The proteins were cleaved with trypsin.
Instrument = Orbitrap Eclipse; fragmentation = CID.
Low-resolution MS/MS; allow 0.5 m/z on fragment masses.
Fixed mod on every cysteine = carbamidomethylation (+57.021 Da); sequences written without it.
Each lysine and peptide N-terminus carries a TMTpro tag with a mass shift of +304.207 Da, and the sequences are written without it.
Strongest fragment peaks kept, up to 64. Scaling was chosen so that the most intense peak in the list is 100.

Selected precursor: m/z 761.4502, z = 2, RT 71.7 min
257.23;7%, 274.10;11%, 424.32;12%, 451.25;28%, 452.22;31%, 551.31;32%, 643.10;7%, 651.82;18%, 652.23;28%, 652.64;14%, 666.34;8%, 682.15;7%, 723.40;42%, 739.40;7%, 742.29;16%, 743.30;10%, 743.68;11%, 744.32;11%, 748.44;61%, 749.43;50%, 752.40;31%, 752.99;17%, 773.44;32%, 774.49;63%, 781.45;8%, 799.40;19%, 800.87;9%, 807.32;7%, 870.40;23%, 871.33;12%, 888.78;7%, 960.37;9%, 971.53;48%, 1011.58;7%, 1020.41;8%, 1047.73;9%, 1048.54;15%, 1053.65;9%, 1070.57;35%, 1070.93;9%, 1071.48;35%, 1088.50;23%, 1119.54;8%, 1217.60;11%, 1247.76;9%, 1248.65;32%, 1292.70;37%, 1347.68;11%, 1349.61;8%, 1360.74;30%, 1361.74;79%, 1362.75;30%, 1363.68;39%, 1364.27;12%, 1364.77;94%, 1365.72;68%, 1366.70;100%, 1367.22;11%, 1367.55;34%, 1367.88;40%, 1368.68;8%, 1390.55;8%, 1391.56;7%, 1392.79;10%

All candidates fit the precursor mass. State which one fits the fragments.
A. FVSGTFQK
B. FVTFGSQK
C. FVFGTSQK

Choose B, FVTFGSQK. Matched b and y ion counts: 6 for A, 11 for B and 7 for C.

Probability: 99%
Peak assignments: 451.25 [y_1], 666.34 [y_3], 723.40 [y_4], 870.40 [y_5], 971.53 [y_6], 1070.57 [y_7], 452.22 [b_1], 551.31 [b_2], 652.23 [b_3], 799.40 [b_4], 1071.48 [b_7], 781.45 [b_4-H2O], 424.32 [a_1], 752.40 [precursor-H2O++], 871.33 [y_5 iso1]